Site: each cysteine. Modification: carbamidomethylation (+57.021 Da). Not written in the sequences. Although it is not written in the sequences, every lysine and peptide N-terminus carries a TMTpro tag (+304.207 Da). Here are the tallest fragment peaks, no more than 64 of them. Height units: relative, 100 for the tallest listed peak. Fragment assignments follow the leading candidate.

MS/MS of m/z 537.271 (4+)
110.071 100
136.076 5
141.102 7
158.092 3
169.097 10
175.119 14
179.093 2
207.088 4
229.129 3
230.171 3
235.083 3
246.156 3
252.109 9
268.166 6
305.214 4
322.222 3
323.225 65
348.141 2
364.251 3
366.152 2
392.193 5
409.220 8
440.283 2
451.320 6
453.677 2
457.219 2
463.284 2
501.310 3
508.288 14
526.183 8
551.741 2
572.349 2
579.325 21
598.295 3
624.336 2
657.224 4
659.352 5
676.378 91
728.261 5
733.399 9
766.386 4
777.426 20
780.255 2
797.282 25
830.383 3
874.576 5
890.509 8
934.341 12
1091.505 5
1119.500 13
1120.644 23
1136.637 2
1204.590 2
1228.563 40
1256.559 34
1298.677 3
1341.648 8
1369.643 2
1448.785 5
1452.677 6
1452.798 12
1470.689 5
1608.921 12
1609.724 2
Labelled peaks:
175.12	y1
246.16	y2
409.22	y3
508.29	y4
579.33	y5
676.38	y6
777.43	y7
890.51	y8
830.38	b4
1119.50	b7
1256.56	b8
1369.64	b9
457.22	b9^3+
1470.69	b10
158.09	y1-NH3
229.13	y2-NH3
392.19	y3-NH3
659.35	y6-NH3
1298.68	y12-H2O
551.74	b7-NH3^2+
1452.68	b10-H2O
1091.51	a7
1228.56	a8
1341.65	a9
141.10	PA-CO internal
169.10	PA internal
268.17	PAV internal
110.07	Imm-H
136.08	Imm-Y
305.21	tag ion
Peptide: HNNCMASHLTPAVYAR
How sure: 99%
Competing matches: none close
PTMs: only the fixed ones
Formula: C85[13C]7H145N27[15N]2O26S2
Monoisotopic mass: 2145.0533 Da
Cleavages seen: 10 of 15
From protein: Creatine kinase U-type, mitochondrial (Ckmt1, P25809)
Position in protein: 60-75
Species: Rattus norvegicus
Precursor neutral mass: 2145.055 Da
Order not fixed by the main ion series: H1-C4, M5-S7

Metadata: The sample under study is from Rattus norvegicus. Protease: trypsin. The experiment used Q Exactive HF as its mass spectrometer.